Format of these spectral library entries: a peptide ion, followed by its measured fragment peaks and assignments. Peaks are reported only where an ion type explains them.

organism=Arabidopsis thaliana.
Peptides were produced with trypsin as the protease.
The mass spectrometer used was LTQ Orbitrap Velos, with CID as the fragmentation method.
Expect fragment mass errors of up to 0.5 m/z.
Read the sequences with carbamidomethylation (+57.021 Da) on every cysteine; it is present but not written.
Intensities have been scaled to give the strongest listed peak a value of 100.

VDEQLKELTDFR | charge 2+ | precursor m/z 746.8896
322.15 100 y(2)
472.08 9 b(4)
511.26 10 y(8) 2+
538.30 12 y(4)
585.32 16 b(5)
630.97 39 y(10)-H2O 2+
639.96 52 y(10) 2+
651.36 28 y(5)
652.45 10 y(5) 13C
697.41 24 y(11) 2+
780.36 62 y(6)
781.35 23 y(6) 13C
824.41 10 b(7)-H2O
908.49 68 y(7)
909.55 26 y(7) 13C
955.57 14 b(8)
1021.59 29 y(8)
1022.56 17 y(8) 13C
1153.65 8 b(10)-H2O
1171.59 67 b(10)
1172.64 27 b(10) 13C
Match probability: 99%

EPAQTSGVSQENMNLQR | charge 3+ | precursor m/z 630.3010
303.22 23 y(2)
408.28 9 b(4)-H2O
416.28 29 y(3)
530.40 100 y(4)
531.39 14 y(4) 13C
558.03 20 b(11) 2+
560.45 41 y(9) 2+
661.40 53 y(5)
662.40 19 y(5) 13C
671.41 21 b(7)
680.57 38 b(13) 2+
732.53 19 y(13) 2+
752.40 34 b(8)-H2O
753.42 14 b(8)-H2O 13C
770.46 70 b(8)
771.51 22 b(8) 13C
775.46 71 y(6)
776.55 28 y(6) 13C
794.08 63 b(15) 2+
796.58 9 y(14) 2+
839.41 13 b(9)-H2O
887.47 13 y(7)-NH3
904.49 34 y(7)
985.58 18 b(10)
Match probability: 99%

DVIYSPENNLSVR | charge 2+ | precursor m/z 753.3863
328.20 14 b(3)
361.25 7 y(3)
464.87 15 y(8) 2+
491.33 11 b(4)
499.39 7 y(9)-H2O 2+
508.37 8 y(9) 2+
560.32 8 b(5)-H2O
578.36 15 b(5)
588.34 7 y(5)
646.42 23 y(11) 2+
685.44 8 y(6)-NH3
928.58 100 y(8)
929.59 6 y(8) 13C
1015.56 72 y(9)
1145.65 28 b(10)
1146.73 12 b(10) 13C
1178.66 33 y(10)
Match probability: 99%

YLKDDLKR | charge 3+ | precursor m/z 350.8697
136.09 14 Imm-Y
175.11 14 y(1)
208.71 100 y(3) 2+
249.15 19 a(2)
266.36 18 y(4) 2+
277.21 10 b(2)
296.53 8 y(7) 3+
303.30 34 y(2)
387.84 58 y(6) 2+
444.45 50 y(7) 2+
635.27 31 b(5)
Match probability: 99%